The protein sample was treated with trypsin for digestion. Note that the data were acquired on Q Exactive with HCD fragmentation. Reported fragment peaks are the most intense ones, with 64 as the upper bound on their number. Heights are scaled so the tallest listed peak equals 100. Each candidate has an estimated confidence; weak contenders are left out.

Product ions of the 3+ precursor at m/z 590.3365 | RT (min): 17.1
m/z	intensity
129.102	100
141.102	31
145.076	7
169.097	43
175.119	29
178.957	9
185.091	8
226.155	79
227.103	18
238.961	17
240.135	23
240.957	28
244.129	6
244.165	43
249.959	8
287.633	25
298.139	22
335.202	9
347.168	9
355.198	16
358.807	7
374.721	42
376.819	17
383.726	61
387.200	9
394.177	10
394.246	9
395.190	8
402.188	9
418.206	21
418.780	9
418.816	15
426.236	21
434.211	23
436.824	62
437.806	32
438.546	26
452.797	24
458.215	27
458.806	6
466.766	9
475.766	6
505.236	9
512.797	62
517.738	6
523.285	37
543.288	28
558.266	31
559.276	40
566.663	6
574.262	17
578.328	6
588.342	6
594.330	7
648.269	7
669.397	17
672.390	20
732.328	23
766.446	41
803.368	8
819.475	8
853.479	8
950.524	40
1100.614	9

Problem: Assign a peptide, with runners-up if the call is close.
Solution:
- APEKPAPKPSPPAEKPK (confidence 0.99)

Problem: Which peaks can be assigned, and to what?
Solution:
mz,ion
129.102,y1-H2O+
226.155,y2-H2O+
383.726,y7++
169.097,b2+
244.165,y2+
374.721,y7-H2O++
766.446,y7+
950.524,y9+
523.285,b5+
141.102,a2+
298.139,b3+
426.236,b4+
672.390,y13++
669.397,y6+
355.198,PEK internal
1100.614,b11+
394.246,KPAP internal
335.202,y6++
466.766,y9-H2O++
819.475,b8+
395.190,PPAE internal
853.479,y8+
594.330,b6+
588.342,y11++
475.766,y9++
578.328,PAPKPS internal